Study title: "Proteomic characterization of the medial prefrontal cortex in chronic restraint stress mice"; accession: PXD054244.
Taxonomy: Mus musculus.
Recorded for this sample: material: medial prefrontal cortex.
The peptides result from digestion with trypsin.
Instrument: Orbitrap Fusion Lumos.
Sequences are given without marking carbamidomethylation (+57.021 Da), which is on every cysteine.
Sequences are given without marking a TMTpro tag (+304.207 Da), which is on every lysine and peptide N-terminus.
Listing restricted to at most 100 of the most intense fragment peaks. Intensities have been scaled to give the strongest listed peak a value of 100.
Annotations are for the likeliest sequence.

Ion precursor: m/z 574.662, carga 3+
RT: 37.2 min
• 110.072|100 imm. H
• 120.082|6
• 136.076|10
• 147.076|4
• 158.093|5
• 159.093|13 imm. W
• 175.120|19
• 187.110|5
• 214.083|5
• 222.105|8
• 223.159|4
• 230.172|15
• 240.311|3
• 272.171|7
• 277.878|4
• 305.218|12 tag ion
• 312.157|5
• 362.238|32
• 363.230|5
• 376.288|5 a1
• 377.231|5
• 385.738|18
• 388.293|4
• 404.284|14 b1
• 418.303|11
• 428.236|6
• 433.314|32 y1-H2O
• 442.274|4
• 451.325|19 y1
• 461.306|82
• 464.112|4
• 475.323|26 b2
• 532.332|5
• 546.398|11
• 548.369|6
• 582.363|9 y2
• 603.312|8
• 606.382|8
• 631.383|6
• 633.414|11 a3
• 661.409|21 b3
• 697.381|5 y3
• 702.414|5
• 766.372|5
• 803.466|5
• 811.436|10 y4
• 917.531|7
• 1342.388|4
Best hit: VAWHINDMK
Probability: 99%
PTMs: only the fixed ones | Chemical formula: C66[13C]14H126N16[15N]4O19S | Calculated mass: 1720.9580 Da | Matched intensity: 45% | Cleavages seen: 7 of 8 | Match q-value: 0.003 | Protein: Pleckstrin homology domain containing, family G (with RhoGef domain) member 1 (Plekhg1, A0A5F8MPP0) | Position in protein: 360-368 | Order not shown by the fragments: H4-I5